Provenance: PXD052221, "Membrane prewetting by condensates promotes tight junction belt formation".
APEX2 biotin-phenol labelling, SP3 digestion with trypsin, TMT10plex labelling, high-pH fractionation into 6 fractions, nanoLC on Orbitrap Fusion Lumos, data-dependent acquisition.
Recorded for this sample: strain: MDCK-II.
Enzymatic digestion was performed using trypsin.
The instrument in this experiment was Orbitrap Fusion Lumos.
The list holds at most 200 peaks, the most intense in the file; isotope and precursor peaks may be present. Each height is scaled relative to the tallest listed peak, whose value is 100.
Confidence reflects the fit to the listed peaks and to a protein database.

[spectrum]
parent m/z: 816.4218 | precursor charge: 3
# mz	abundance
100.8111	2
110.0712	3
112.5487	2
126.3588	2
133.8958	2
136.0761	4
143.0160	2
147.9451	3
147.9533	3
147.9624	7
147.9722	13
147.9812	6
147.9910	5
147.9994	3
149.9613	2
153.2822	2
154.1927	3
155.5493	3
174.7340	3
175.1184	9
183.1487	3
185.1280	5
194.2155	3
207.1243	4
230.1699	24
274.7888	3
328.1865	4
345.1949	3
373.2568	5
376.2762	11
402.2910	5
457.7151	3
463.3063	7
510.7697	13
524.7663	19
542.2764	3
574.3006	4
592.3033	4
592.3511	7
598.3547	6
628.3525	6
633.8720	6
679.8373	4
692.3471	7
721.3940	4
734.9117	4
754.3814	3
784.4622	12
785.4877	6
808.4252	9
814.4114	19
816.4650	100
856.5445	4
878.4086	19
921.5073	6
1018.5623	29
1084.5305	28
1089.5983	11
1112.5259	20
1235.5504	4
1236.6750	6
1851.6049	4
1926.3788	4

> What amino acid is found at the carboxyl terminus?
Lysine, i.e. K.

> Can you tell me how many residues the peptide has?
A total of 18 residues.

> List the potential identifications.
(tmt)-TVM(ox)DEGPHVFAPLSEESK(tmt) (confidence 99%)

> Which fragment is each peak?
376.28: y1 | 463.31: y2 | 592.35: y3 | 721.39: y4 | 808.43: y5 | 921.51: y6 | 1018.56: y7 | 1089.60: y8 | 1236.68: y9 | 692.35: b4 | 878.41: b6 | 1112.53: b8 | 679.84: b10++ | 628.35: b4-CH4SO | 814.41: b6-CH4SO | 402.29: a2 | 1084.53: a8 | 110.07: immonium H | 230.17: intact tag

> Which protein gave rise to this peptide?
Centromere/kinetochore protein zw10 homolog (ZW10, A0A8C0Q002), residues 688 to 705.

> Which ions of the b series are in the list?
b4, b6, b8 and b10.